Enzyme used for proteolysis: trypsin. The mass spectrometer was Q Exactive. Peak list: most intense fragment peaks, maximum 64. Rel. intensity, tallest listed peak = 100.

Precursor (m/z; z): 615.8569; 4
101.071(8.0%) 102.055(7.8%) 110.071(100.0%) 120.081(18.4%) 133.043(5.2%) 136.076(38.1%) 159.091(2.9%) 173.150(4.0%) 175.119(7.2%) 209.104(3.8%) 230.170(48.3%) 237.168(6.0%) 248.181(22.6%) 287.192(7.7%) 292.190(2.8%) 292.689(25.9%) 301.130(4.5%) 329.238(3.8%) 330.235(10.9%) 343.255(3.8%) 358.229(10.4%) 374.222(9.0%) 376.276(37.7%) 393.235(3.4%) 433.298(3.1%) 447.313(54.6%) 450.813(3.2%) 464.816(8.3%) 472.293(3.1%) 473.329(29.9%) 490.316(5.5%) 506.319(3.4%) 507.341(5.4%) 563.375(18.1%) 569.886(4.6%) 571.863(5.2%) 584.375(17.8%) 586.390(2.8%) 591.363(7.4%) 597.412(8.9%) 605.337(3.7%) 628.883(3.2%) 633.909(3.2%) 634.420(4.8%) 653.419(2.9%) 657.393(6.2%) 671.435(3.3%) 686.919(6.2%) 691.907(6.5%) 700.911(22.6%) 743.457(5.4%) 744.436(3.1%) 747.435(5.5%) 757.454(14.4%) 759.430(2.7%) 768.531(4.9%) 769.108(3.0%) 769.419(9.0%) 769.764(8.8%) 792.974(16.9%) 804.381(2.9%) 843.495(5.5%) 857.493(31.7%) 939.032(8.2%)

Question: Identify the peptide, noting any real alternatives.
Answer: [TMT6plex]-LEALK[TMT6plex]EGGGSLAEYHAK[TMT6plex] (confidence 99%)

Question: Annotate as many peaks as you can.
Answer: 376.276 y(1) | 447.313 y(2) | 584.375 y(3) | 292.689 y(3)^2 | 747.435 y(4) | 374.222 y(4)^2 | 343.255 b(1) | 472.293 b(2) | 507.341 b(5)^2 | 571.863 b(6)^2 | 628.883 b(8)^2 | 657.393 b(9)^2 | 700.911 b(10)^2 | 757.454 b(11)^2 | 792.974 b(12)^2 | 857.493 b(13)^2 | 939.032 b(14)^2 | 591.363 b(7)-H2O^2 | 691.907 b(10)-H2O^2 | 209.104 int. HA | 301.130 int. YH | 102.055 E immonium | 110.071 H immonium | 136.076 Y immonium | 230.170 tag ion

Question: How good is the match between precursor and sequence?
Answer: Referenced to the computed m/z of 615.8571, the error is -0.3 ppm.